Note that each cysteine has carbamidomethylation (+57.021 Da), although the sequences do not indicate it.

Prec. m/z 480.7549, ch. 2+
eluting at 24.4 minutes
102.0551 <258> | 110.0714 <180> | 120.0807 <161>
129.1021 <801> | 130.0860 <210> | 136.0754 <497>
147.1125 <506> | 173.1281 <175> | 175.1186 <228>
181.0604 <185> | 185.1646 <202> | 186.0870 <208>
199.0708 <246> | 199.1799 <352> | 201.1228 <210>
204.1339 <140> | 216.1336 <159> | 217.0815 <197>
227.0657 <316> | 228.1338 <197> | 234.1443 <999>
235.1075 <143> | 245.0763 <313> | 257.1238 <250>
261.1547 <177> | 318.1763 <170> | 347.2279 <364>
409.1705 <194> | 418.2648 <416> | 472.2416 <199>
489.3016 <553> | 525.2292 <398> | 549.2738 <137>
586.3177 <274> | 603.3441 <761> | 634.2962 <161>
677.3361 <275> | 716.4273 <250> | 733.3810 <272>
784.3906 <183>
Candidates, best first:
#1 EDLNAAISK | 0.99
Mods: none
Calculated mass: 959.4924 Da
Precursor mass error: +3.0 ppm
Share of listed intensity explained: 66%
Bonds covered: 7 of 8
Source protein: Serine-arginine protein 55-like isoform X1 (LOC116304818, A0A6P8ITC6)
Residues: 170-178
Measured neutral mass: 959.495 Da
Order taken from the database: E1-D2
Ions assigned: {"102.0551": "a1", "129.1021": "y1-18", "130.0860": "y1-17", "147.1125": "y1", "186.0870": "internal-NA", "201.1228": "y4-17^2+", "216.1336": "y2-18", "217.0815": "a2", "227.0657": "b2-18", "228.1338": "internal-LN", "234.1443": "y2", "245.0763": "b2", "257.1238": "internal-NAA", "347.2279": "y3", "418.2648": "y4", "472.2416": "prec-17^2+", "489.3016": "y5", "525.2292": "b5-18", "586.3177": "y6-17", "603.3441": "y6", "716.4273": "y7"}

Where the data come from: Species: Actinia fragacea. Protein cleavage by trypsin. Tandem mass spectra were obtained on Q Exactive HF.